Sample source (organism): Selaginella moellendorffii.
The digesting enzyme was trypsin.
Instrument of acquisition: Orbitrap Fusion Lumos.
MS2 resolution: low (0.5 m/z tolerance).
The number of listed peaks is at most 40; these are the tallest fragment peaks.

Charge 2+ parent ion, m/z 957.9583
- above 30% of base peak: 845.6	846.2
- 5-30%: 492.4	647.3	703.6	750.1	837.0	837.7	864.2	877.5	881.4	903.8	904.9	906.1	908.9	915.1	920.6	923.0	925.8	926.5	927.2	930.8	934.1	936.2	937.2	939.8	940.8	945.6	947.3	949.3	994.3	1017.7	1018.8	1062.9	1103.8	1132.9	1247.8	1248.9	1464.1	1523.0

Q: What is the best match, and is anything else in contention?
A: GPAPESEDDNPNSIVFVK
How sure: very strong

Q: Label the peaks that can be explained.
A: 492.4 y4; 845.6 y15^2; 881.4 y16^2; 903.8 y8; 904.9 y8 iso1; 949.3 parent-H2O^2; 1017.7 y9; 1018.8 y9 iso1; 1132.9 y10; 1247.8 y11; 1248.9 y11 iso1; 1464.1 y13; 1523.0 b15

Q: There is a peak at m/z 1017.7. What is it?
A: m/z 1017.7 is y9: the last 9 residues (NPNSIVFVK), charge 1+.

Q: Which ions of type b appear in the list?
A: b15.

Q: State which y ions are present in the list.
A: y4, y8, y9, y10, y11, y13, y15 and y16.